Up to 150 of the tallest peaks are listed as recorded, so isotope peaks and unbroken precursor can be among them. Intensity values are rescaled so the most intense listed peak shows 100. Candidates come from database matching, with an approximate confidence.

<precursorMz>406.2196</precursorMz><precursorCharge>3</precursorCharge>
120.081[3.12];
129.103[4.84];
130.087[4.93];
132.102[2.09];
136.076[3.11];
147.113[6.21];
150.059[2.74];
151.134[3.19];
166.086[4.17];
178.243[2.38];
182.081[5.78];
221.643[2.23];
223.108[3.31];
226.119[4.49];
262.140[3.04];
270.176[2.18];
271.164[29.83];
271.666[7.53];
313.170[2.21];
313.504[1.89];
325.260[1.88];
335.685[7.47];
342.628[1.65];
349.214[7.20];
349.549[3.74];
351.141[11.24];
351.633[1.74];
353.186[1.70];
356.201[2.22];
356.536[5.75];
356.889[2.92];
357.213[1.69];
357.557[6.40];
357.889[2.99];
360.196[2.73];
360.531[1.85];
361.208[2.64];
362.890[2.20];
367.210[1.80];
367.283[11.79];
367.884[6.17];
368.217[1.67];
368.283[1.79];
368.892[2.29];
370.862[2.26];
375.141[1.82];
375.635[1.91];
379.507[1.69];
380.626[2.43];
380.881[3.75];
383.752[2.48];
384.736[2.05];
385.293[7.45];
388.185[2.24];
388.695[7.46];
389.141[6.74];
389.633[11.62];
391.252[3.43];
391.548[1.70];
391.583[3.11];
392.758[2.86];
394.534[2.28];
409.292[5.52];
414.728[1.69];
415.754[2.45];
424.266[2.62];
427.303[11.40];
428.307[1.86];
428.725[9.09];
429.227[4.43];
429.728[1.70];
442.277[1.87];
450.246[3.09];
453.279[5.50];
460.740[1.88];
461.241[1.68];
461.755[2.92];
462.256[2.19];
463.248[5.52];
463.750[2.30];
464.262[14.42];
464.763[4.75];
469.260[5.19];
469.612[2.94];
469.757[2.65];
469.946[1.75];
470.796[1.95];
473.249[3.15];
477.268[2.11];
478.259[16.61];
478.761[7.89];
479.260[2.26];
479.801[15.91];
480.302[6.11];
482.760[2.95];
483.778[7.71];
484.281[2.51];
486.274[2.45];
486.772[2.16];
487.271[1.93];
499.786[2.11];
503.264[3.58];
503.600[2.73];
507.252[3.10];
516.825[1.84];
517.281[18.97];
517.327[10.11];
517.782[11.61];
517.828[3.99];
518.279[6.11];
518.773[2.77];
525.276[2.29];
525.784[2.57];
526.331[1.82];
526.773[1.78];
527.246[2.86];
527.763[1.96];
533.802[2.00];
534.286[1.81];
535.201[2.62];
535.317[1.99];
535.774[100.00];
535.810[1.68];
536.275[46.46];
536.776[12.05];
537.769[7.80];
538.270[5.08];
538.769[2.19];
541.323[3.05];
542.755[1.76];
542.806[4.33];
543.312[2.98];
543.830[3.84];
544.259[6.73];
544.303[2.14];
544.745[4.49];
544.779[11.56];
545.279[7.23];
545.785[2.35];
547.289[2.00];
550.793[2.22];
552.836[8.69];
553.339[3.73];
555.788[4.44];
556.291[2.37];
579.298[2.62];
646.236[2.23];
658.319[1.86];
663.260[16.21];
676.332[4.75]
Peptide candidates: {"RRLDEWVDK": 0.99}
Calculated monoisotopic mass: 1215.6360 Da
Intensity explained: 35%
Cleavages seen: 5 of 8
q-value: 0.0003
Protein match: Histone acetyltransferase KAT8 (KAT8, Q9H7Z6)
Location: 98-106
Protein's organism: Homo sapiens
Order not fixed by the main ion series: R1-D4
Fragment matches: 129.103 (y1-H2O), 130.087 (y1-NH3), 147.113 (y1), 262.140 (y2), 271.164 (b4²⁺), 271.666 (b4²⁺ iso1), 335.685 (b5²⁺), 361.208 (y3), 428.725 (b6²⁺), 429.227 (b6²⁺ iso1), 429.728 (b6²⁺ iso2), 478.259 (b7²⁺), 478.761 (b7²⁺ iso1), 479.260 (b7²⁺ iso2), 526.773 (b8-H2O²⁺), 535.774 (b8²⁺), 536.275 (b8²⁺ iso1), 536.776 (b8²⁺ iso2), 541.323 (b4), 547.289 (y4), 658.319 (y5-H2O), 676.332 (y5)

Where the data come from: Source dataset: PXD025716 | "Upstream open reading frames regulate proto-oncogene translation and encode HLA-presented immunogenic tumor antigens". Sample from Homo sapiens. Experimental condition: material: CD34-enriched hematopoietic progenitor cells from mobilized blood; clinical group: benign (no hematological malignancy); extract: HLA class I peptides (W6/32 immunoaffinity); method: nano-LC-MS/MS, Orbitrap Fusion Lumos, CID, positive. Which protease was used? None; the peptides were measured undigested. Fragment ions were generated by CID.